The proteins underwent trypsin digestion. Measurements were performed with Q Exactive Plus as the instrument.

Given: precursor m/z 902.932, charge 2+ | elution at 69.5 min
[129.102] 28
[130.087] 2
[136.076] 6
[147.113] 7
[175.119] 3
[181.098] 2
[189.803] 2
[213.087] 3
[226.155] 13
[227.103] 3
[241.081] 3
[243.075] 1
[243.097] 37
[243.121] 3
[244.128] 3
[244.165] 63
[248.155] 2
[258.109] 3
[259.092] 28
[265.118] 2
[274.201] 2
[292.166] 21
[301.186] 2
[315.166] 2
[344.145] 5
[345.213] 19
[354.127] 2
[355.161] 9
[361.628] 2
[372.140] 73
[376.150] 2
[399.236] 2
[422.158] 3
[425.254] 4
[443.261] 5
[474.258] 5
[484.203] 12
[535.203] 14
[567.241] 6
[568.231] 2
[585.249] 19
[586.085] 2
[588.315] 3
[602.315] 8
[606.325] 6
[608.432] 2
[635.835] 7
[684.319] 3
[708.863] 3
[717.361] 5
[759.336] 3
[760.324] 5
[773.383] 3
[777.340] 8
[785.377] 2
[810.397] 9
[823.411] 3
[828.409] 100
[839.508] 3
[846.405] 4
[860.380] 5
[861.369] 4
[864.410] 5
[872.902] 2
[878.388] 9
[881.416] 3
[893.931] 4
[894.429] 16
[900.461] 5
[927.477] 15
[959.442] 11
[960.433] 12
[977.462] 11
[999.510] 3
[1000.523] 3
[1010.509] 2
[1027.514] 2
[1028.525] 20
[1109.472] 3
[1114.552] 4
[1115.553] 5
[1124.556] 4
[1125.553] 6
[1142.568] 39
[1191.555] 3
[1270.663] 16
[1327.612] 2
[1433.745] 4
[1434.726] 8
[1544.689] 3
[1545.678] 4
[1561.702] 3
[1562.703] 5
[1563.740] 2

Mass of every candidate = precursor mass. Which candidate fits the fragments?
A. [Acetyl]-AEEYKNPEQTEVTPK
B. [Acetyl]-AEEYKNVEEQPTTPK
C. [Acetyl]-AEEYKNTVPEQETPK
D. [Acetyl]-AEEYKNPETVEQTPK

C = [Acetyl]-AEEYKNTVPEQETPK. Matched ions (b and y): 15 for A, 15 for B, 20 for C and 16 for D.

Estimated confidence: 99%
Annotated peaks: 129.10 y1-H2O | 130.09 y1-NH3 | 136.08 immonium Y | 147.11 y1 | 226.16 y2-H2O | 227.10 internal PE | 241.08 internal EE-H2O | 243.10 b2 | 244.17 y2 | 258.11 internal EQ | 259.09 internal EE | 292.17 internal YK | 315.17 internal NTV | 344.15 a3 | 345.21 y3 | 354.13 b3-H2O | 355.16 internal PEQ | 372.14 b3 | 422.16 internal EEY | 443.26 internal KNTV | 474.26 y4 | 484.20 internal PEQE | 535.20 b4 | 585.25 internal PEQET | 602.32 y5 | 635.84 y11++ | 717.36 y12++ | 759.34 b6-H2O | 777.34 b6 | 810.40 y7-H2O | 828.41 y7 | 846.41 y14++ | 860.38 b7-H2O | 861.37 b7-NH3 | 878.39 b7 | 893.93 parent-H2O++ | 927.48 y8 | 959.44 b8-H2O | 960.43 b8-NH3 | 977.46 b8 | 1010.51 y9-H2O | 1028.53 y9 | 1124.56 y10-H2O | 1142.57 y10 | 1270.66 y11 | 1561.70 b13 | 1562.70 b13 M+1